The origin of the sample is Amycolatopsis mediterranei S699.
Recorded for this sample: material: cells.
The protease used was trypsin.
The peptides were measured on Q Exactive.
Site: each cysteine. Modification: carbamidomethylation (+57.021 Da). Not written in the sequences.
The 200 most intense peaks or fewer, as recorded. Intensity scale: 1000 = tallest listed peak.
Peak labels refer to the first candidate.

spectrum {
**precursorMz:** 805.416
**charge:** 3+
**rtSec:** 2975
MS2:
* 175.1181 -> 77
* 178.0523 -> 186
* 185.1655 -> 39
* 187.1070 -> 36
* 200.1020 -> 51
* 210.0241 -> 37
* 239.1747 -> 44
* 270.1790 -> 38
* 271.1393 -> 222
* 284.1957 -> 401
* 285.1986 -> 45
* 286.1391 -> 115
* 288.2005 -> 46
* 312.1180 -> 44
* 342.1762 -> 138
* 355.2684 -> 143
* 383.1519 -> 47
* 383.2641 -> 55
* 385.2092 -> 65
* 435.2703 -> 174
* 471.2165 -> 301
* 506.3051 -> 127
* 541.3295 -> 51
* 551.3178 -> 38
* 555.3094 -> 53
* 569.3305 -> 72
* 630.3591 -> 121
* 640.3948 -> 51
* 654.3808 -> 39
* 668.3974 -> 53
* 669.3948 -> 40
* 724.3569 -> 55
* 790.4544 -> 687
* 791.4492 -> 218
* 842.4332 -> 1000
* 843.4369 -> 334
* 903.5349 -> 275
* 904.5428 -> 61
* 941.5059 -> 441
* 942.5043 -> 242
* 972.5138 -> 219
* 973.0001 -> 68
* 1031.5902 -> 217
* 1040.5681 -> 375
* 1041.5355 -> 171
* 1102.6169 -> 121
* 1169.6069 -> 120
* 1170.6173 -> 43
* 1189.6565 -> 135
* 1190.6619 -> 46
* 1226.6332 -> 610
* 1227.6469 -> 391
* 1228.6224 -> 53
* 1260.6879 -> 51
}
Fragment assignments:
ion	m/z
y1	175.1181
y2	288.2005
y3	435.2703
y4	506.3051
y7	790.4544
y8	903.5349
y9	1031.5902
y10	1102.6169
y11	1189.6565
y12	1260.6879
y21^2	972.5138
b3	271.1393
b4	342.1762
b5	471.2165
b8	724.3569
y8+i	904.5428
y11+i	1190.6619
First choice: AAQAEPGVSGAGGTASAQLGNLAFLR
Estimated confidence: 0.99
Modifications: none | Elemental formula: C103H168N32O35 | Theoretical neutral mass: 2413.2350 Da | Share of listed intensity explained: 33% | Species: Amycolatopsis mediterranei | Precursor neutral mass: 2413.226 Da
Probable co-eluting peptide: LGLVGEVVPDAELAAR (2+), giving b3 284.1957, b4 383.2641, b7 668.3974, y8 842.4332, y10 1040.5681, y11 1169.6069, y12 1226.6332